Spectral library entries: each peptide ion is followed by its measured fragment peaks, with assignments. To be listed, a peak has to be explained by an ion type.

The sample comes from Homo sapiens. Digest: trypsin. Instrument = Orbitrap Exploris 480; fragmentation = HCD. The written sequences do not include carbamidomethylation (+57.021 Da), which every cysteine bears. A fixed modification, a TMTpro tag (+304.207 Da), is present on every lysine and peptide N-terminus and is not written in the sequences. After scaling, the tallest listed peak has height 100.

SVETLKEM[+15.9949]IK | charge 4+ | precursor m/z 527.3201
259.074  10.1 (int. EM[+15.9949]-H2O)
277.084  6.3 (int. EM[+15.9949])
305.214  46.9 (cleaved tag)
392.245  23.9 (b1)
451.319  100.0 (y1)
491.314  37.0 (b2)
546.391  6.8 (y2-H2O)
562.350  19.0 (int. KE)
564.403  48.0 (y2)
604.895  10.4 (y5-CH4SO 2+)
620.356  60.6 (b3)
633.898  42.1 (b6 2+)
636.894  8.9 (y5 2+)
647.440  15.8 (y3-CH4SO)
675.436  5.7 (int. LKE)
698.419  27.1 (b7 2+)
703.393  34.6 (b4-H2O)
711.438  7.7 (y3)
721.403  60.2 (b4)
776.481  12.5 (y4-CH4SO)
Probability correct: 99%

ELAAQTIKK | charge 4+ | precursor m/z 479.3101
200.103  9.4 (int. AQ)
305.214  26.7 (cleaved tag)
406.261  6.2 (a1)
434.256  56.5 (b1)
442.314  58.6 (y2 2+)
451.319  36.5 (y1)
498.856  27.4 (y3 2+)
519.345  7.6 (a2)
547.340  85.6 (b2)
549.380  43.4 (y4 2+)
590.382  9.2 (a3)
604.896  12.9 (y5-NH3 2+)
613.408  15.2 (y5 2+)
618.377  100.0 (b3)
689.414  42.1 (b4)
817.474  8.7 (b5)
Probability correct: 99%

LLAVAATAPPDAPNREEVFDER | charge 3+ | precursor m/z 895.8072
175.118  28.0 (y1)
304.161  100.0 (y2)
305.214  9.0 (cleaved tag)
390.303  7.6 (a1)
418.297  23.0 (b1)
531.381  14.0 (b2)
602.418  22.3 (b3)
665.324  4.7 (y5)
681.324  34.4 (y11 2+)
681.826  40.6 (y11 2+ 13C)
701.487  18.2 (b4)
772.524  11.1 (b5)
835.890  3.9 (y14 2+)
843.562  8.1 (b6)
926.597  4.2 (b7-H2O)
944.608  6.0 (b7)
997.635  6.3 (b8-H2O)
1344.621  4.4 (y11-NH3)
1345.619  5.1 (y11-NH3 13C)
1361.643  7.4 (y11)
1362.645  9.6 (y11 13C)
Probability correct: 99%

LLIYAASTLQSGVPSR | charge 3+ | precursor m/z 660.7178
136.075  90.6 (Imm-Y)
143.081  2.9 (int. AA)
175.118  11.5 (y1)
207.112  4.6 (int. YA-CO)
216.097  3.1 (int. QS)
235.107  6.4 (int. YA)
242.149  3.2 (int. LQ)
245.124  3.2 (y2-NH3)
342.176  16.8 (y3-NH3)
356.690  3.0 (y7-H2O 2+)
359.203  35.0 (y3)
390.303  2.9 (a1)
418.297  13.8 (b1)
458.271  4.1 (y4)
515.292  16.3 (y5)
531.381  39.5 (b2)
602.324  30.3 (y6)
616.470  4.7 (a3)
644.465  100.0 (b3)
712.372  6.0 (y7-H2O)
713.355  8.0 (y7-NH3)
730.382  35.7 (y7)
807.527  40.4 (b4)
843.465  16.7 (y8)
878.564  19.2 (b5)
944.513  9.4 (y9)
949.602  9.6 (b6)
1018.623  5.1 (b7-H2O)
1031.545  13.0 (y10)
1102.580  6.2 (y11)
1119.670  4.5 (b8-H2O)
1173.619  3.1 (y12)
Probability correct: 99%